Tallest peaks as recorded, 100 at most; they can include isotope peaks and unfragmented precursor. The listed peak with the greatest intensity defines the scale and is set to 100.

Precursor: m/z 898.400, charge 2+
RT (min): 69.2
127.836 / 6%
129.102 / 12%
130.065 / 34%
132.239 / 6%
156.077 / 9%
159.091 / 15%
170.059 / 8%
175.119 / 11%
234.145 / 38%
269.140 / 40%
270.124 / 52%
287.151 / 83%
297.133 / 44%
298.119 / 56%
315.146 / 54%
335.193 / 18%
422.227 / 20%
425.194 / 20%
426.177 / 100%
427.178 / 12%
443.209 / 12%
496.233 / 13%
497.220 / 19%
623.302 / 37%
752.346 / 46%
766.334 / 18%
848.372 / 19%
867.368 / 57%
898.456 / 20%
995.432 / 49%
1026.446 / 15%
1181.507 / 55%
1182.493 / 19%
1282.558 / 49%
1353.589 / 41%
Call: QWQATWQDENSSTSK (0.99)
PTMs: none
Elemental formula: C76H110N22O29
Explained intensity: 78%
Backbone bonds with an ion: 11 of 14
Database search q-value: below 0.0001
Interpreted peaks:
234.15  y2
335.19  y3
422.23  y4
623.30  y6
752.35  y7
867.37  y8
995.43  y9
1181.51  y10
1282.56  y11
1353.59  y12
315.15  b2
443.21  b3
129.10  y1-H2O
297.13  b2-H2O
298.12  b2-NH3
425.19  b3-H2O
426.18  b3-NH3
496.23  b4-H2O
497.22  b4-NH3
1026.45  b8-H2O
287.15  a2
159.09  immonium W
427.18  b3-NH3 13C

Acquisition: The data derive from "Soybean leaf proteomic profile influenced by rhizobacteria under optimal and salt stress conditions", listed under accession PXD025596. Sample organism: Glycine max. Sample details: material: leaf; setting: growth chamber, vermiculite; time: 28 days after planting. Digestion: trypsin. Note that the instrument was Q Exactive HF.